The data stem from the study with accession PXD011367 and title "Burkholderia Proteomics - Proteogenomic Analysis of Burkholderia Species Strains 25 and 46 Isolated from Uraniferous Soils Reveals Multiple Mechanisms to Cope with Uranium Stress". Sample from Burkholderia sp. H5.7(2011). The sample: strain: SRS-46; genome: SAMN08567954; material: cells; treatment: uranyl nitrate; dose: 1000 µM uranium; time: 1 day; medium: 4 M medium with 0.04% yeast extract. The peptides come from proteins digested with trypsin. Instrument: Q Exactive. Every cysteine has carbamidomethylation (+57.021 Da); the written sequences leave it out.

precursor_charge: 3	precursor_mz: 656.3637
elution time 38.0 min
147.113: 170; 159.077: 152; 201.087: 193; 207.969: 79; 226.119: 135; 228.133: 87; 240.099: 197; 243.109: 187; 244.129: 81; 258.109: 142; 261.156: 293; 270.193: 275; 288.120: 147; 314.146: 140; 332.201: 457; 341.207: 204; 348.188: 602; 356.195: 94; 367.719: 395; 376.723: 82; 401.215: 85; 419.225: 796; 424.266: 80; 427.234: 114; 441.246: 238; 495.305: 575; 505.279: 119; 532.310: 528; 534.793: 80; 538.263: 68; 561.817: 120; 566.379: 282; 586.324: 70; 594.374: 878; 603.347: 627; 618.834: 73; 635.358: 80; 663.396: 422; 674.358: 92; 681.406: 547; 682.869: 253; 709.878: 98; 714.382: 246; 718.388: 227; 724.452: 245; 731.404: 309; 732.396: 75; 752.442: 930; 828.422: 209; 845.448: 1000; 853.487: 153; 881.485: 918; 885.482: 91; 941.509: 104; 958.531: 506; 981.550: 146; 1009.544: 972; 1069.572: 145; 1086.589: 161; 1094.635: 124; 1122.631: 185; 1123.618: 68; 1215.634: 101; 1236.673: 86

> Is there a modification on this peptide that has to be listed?
None to report.

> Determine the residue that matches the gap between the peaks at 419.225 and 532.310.
A difference of 113.085 is observed; it matches leucine or isoleucine (L/I), residue mass 113.084.

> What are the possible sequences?
RLPGAVSAEQLNQALASNK
Est. probability: 99%

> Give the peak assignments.
147.11	y1
159.08	SA internal
201.09	AE internal
226.12	PGA internal
228.13	LN internal
240.10	EQ-H2O internal
243.11	NQ internal
244.13	y2-NH3
258.11	EQ internal
261.16	y2
270.19	b2
288.12	SAE internal
314.15	NQA internal
332.20	b7-H2O(2+)
341.21	b7(2+)
348.19	y3
356.20	QLN internal
367.72	b8-H2O(2+)
376.72	b8(2+)
401.22	y4-H2O
419.23	y4
424.27	b4
427.23	LNQA internal
441.25	b9(2+)
495.31	b5
505.28	b10(2+)
532.31	y5
534.79	y10-H2O(2+)
561.82	b11(2+)
566.38	a6
586.32	y6-NH3
594.37	b6
603.35	y6
618.83	b12(2+)
663.40	b7-H2O
674.36	b13-NH3(2+)
681.41	b7
682.87	b13(2+)
709.88	b14-NH3(2+)
714.38	y7-NH3
718.39	b14(2+)
724.45	a8
731.40	y7
752.44	b8
828.42	y8-NH3
845.45	y8
853.49	a9
881.49	b9
941.51	y9-NH3
958.53	y9
981.55	a10
1009.54	b10
1069.57	y10-NH3
1086.59	y10
1094.64	a11
1122.63	b11
1215.63	y11
1236.67	b12

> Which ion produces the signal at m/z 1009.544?
The m/z 1009.544 peak is b10, meaning the first 10 residues (RLPGAVSAEQ), charge 1+.

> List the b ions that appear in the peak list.
b2, b4, b5, b6, b7, b8, b9, b10, b11, b12, b13 and b14.

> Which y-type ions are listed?
y1, y2, y3, y4, y5, y6, y7, y8, y9, y10 and y11.